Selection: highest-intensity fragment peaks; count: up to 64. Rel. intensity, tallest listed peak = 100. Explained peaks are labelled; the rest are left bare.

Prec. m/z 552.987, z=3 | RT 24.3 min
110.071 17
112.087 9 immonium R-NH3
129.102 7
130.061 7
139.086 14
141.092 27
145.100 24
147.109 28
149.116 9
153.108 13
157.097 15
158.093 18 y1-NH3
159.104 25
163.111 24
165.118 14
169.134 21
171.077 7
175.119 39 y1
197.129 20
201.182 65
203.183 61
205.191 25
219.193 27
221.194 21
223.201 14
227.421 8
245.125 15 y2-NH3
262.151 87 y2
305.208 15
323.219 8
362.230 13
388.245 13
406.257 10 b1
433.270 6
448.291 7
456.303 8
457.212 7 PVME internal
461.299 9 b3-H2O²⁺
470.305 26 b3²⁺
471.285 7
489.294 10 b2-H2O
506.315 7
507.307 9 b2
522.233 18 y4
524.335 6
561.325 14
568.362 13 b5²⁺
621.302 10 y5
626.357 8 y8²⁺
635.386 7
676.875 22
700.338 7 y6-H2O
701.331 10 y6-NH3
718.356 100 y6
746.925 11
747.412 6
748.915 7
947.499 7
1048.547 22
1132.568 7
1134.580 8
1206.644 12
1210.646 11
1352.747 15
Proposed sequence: [iTRAQ8plex]-TTK[iTRAQ8plex]PVMESR, 99%
Modifications: an iTRAQ 8-plex tag on the N-terminus and an iTRAQ 8-plex tag on K3 | Calculated mass: 1655.9490 Da | Bond coverage: 7 of 8 | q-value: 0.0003 | Precursor neutral mass: 1655.939 Da

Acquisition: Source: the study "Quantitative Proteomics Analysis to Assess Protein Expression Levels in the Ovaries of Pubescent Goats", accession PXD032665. The sample is from Capra hircus. Sample conditions: strain: Anhui white goat; material: ovary; itraq mix: prepubertal and pubertal ovaries. Proteins were digested with trypsin. The mass spectrometer used for acquisition was Q Exactive HF.